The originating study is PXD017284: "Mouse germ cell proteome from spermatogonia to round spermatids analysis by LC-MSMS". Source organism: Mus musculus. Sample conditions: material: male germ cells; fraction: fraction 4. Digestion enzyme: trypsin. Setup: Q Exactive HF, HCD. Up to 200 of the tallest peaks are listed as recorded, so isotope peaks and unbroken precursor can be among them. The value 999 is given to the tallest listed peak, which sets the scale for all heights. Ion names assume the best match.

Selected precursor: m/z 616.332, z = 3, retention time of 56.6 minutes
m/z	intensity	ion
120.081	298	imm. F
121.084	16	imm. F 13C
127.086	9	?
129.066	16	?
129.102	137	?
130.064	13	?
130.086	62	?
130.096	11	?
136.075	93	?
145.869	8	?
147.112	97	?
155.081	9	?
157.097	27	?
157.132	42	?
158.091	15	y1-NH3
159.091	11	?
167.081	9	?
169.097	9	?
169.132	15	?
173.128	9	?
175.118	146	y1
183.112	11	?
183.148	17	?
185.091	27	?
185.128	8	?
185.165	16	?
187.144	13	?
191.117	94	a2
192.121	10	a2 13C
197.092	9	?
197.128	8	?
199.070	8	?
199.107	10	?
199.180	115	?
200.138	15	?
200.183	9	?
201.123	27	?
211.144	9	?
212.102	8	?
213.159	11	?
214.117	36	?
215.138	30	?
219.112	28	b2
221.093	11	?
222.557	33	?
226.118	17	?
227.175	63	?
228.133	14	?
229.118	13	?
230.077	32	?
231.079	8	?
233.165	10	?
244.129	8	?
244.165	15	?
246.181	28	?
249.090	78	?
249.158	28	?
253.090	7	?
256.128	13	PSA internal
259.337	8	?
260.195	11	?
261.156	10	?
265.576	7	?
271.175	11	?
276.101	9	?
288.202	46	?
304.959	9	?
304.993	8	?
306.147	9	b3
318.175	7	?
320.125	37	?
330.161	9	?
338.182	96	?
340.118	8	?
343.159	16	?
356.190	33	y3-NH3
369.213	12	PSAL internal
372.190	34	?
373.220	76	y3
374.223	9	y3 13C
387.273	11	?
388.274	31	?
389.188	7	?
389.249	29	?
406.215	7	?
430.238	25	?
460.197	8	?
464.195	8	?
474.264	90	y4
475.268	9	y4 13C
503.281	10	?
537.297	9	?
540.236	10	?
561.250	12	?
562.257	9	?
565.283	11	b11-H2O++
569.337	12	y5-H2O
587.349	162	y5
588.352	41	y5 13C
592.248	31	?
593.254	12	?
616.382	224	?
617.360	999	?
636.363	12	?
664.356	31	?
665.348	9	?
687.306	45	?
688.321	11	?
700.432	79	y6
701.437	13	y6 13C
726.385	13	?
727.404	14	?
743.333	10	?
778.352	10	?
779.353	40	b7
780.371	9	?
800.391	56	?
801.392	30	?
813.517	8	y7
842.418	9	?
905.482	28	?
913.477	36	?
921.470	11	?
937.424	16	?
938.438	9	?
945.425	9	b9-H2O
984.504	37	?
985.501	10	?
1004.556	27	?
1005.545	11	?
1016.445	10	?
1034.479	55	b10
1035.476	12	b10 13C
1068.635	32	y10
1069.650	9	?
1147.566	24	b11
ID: AFSEDKTPSALILTPTR (prob. 99%)
Mods: none
Elemental formula: C82H135N21O27
Calculated monoisotopic mass: 1845.9836 Da
Intensity explained: 28%
Protein: Probable ATP-dependent RNA helicase DDX59 (Ddx59, Q9DBN9)
Organism: Mus musculus
Neutral mass: 1845.974 Da
Order taken from the database: A1-F2, E4-T7, P8-A10, P15-T16
Looks chimeric with: M[Oxidation]TAIIFSDYR (2+, m/z 616.80): b2 249.090, b3 320.125, y2 338.182, y4 540.236, y5 687.306, y6 800.391, y7 913.477, y8 984.504